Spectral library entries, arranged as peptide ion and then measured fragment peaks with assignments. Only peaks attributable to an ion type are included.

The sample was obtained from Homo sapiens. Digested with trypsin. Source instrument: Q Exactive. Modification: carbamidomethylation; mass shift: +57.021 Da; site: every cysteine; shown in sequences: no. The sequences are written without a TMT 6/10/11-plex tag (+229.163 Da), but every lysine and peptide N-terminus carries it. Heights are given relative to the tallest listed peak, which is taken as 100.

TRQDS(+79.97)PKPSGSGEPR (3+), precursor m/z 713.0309
112.086 11 immonium R-NH3
158.092 8 y1-NH3
175.119 29 y1
230.170 30 cleaved tag
254.161 5 y2-H2O
255.145 19 y2-NH3
272.171 100 y2
331.218 5 b1
365.705 9 b4^2+
400.217 8 b5-H3PO4^2+
455.318 5 internal-PK
487.318 5 b2
515.211 4 internal-PSGSGE
615.376 4 b3
620.845 23 y10^2+
627.373 8 b7-H3PO4^2+
680.372 10 p-H3PO4^3+
730.403 25 b4
786.372 30 y8
799.424 28 b5-H3PO4
884.477 4 b13-H3PO4^2+
896.474 5 b6-H3PO4
1240.686 6 y10
1309.707 4 y11-H3PO4
Match probability: 99%

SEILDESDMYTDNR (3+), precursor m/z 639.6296
112.087 5 immonium R-NH3
136.075 39 immonium Y
158.092 9 y1-NH3
175.118 27 y1
185.055 9 internal-SD-H2O
189.086 4 internal-ES-CO
199.070 6 internal-ES-H2O
201.122 3 internal-LD-CO
203.065 5 internal-SD
217.081 16 internal-ES
229.117 10 internal-LD
230.169 21 cleaved tag
245.076 17 internal-DE
272.134 28 y2-NH3
289.160 80 y2
289.205 7 a1
317.201 15 b1
387.160 4 y3-NH3
404.187 8 y3
418.248 21 a2
446.243 100 b2
488.208 4 y4-NH3
505.234 20 y4
531.332 23 a3
559.326 77 b3
644.416 4 a4
650.287 3 y5-H2O
668.297 29 y5
672.410 27 b4
787.436 52 b5
799.335 16 y6
914.361 7 y7
916.487 10 b6
1001.395 5 y8
1118.536 15 b8
Match probability: 99%